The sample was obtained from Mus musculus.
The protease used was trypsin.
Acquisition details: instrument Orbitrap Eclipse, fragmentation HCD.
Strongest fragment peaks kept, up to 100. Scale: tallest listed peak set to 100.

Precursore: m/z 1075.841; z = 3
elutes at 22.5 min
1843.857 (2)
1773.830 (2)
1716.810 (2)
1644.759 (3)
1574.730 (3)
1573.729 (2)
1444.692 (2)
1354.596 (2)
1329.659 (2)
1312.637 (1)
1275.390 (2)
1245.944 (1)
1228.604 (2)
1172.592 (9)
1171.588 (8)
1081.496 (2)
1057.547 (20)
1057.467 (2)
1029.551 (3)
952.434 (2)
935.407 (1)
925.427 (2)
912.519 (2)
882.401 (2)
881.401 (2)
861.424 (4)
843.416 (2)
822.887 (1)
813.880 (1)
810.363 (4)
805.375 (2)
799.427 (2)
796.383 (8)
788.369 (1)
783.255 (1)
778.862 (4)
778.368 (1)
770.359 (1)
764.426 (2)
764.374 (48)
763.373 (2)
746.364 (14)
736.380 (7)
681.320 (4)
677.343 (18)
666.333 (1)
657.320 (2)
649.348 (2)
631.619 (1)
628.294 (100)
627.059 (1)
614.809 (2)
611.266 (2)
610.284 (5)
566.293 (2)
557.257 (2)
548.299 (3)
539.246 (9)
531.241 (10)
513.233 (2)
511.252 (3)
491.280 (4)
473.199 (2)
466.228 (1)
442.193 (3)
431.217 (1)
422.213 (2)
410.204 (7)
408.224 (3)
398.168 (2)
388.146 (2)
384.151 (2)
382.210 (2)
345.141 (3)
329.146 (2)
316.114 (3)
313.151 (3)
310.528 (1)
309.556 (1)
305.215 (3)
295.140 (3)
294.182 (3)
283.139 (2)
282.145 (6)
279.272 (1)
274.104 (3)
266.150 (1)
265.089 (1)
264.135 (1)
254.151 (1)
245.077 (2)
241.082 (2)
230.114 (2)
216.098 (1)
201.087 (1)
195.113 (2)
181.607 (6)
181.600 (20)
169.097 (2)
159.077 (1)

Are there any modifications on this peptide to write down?
Yes, namely a TMTpro tag on the N-terminus.

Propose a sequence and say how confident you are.
[+304.2071]-GEGESPPVNGTDEAAGATGDAIEPAPPSQEA, very high

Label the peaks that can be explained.
int(GT) = 159.077 | int(PA) = 169.097 | int(PP) = 195.113 | y2-18 = 201.087 | int(SQ) = 216.098 | int(GAT) = 230.114 | int(DE) = 245.077 | int(SPP-18) = 264.135 | int(PAP) = 266.150 | int(GES) = 274.104 | int(SPP) = 282.145 | int(PPV) = 294.182 | int(PSQ-18) = 295.140 | whole tag = 305.215 | int(PSQ) = 313.151 | int(EGE) = 316.114 | y3-18 = 329.146 | int(SQE) = 345.141 | int(NGTD) = 388.146 | int(PPVN) = 408.224 | int(PPSQ) = 410.204 | int(PSQE) = 442.193 | b2 = 491.280 | y5-18 = 513.233 | y5 = 531.241 | int(PPSQE) = 539.246 | b3 = 548.299 | int(PPVNGT) = 566.293 | y6-18 = 610.284 | y6-17 = 611.266 | y6 = 628.294 | a4 = 649.348 | b4 = 677.343 | y7-18 = 681.320 | a5 = 736.380 | b5-18 = 746.364 | b5 = 764.374 | y8-18 = 778.368 | y8 = 796.383 | b6-18 = 843.416 | b6 = 861.424 | y9 = 925.427 | a8 = 1029.551 | b8 = 1057.547 | b9 = 1171.588 | b9+i = 1172.592 | b10 = 1228.604 | b11-17 = 1312.637 | b11 = 1329.659 | b12 = 1444.692 | b13 = 1573.729 | b13+i = 1574.730 | b14 = 1644.759 | b17 = 1843.857

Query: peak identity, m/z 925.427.
The ion observed at m/z 925.427 is y9. It represents the last 9 residues (EPAPPSQEA), charge 1+.

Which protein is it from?
MARCKS-related protein (Marcksl1, P28667), residues 44 to 74.

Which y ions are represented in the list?
y5, y6, y8 and y9.

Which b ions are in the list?
b2, b3, b4, b5, b6, b8, b9, b10, b11, b12, b13, b14 and b17.